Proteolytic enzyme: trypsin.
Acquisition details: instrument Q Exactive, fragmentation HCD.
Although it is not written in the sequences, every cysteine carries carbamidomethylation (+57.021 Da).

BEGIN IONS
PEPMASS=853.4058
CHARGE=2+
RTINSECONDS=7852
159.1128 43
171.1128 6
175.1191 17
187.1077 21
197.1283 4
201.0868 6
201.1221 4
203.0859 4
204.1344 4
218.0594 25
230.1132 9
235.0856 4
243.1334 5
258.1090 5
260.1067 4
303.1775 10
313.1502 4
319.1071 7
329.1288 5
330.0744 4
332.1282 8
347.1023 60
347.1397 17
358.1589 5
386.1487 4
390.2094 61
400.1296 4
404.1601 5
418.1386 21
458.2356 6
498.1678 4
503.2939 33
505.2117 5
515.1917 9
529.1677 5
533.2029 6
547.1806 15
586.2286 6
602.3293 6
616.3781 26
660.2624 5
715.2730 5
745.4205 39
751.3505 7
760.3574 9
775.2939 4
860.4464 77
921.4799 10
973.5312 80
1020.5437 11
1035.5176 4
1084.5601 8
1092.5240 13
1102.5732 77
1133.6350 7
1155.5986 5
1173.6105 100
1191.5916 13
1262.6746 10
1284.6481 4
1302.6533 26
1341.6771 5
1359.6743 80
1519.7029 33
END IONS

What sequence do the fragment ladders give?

At charge 2+, a precursor m/z of 853.4058 gives a neutral mass of 1704.797 Da.

In the y series, reading runs from the C-terminus and begins at water plus a proton (19.018):
y1 175.1191: +156.1013 = R
y2 303.1775: +128.0584 = Q
y3 390.2094: +87.0319 = S
y4 503.2939: +113.0845 = L/I
y5 616.3781: +113.0842 = L/I
y6 745.4205: +129.0424 = E
y7 860.4464: +115.0259 = D
y8 973.5312: +113.0848 = L/I
y9 1102.5732: +129.0420 = E
y10 1173.6105: +71.0373 = A
y11 1302.6533: +129.0428 = E
y12 1359.6743: +57.0210 = G
y13 1519.7029: +160.0286 = C(+57.02)
From the last y ion to the intact peptide (MH+): 186.10 = a gap that may be S + V (this step gives no order)

We read the b series from the N-terminus, starting from a proton (1.007):
b2 187.1077: +186.1004 = a gap that may be S + V (this step gives no order)
b3 347.1397: +160.0320 = C(+57.02)
b4 404.1601: +57.0204 = G
b5 533.2029: +129.0428 = E

Sequence with mass gaps: <gap 186.1004>CGEAELDELLSQR. Any L could be I.

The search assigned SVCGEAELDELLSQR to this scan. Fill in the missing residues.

186.1004 Da is SV, whose residues add up to 186.100.
The whole peptide comes to 1704.799 Da, against 1704.797 measured.

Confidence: 0.99
Assignments: a2 159.1128; y1 175.1191; b2 187.1077; int(EA) 201.0868; int(LS) 201.1221; int(CG) 218.0594; int(EL) 243.1334; int(GEA) 258.1090; int(VC) 260.1067; y2 303.1775; b3-H2O 329.1288; int(CGE) 347.1023; b3 347.1397; int(ELD) 358.1589; b4-H2O 386.1487; y3 390.2094; b4 404.1601; int(CGEA) 418.1386; y4 503.2939; b5-H2O 515.1917; b5 533.2029; b6-H2O 586.2286; y5 616.3781; b7-H2O 715.2730; y6 745.4205; y13-H2O^2+ 751.3505; y13^2+ 760.3574; y7 860.4464; y8 973.5312; y9-H2O 1084.5601; y9 1102.5732; y10-H2O 1155.5986; y10 1173.6105; y11-H2O 1284.6481; y11 1302.6533; y12 1359.6743; y13 1519.7029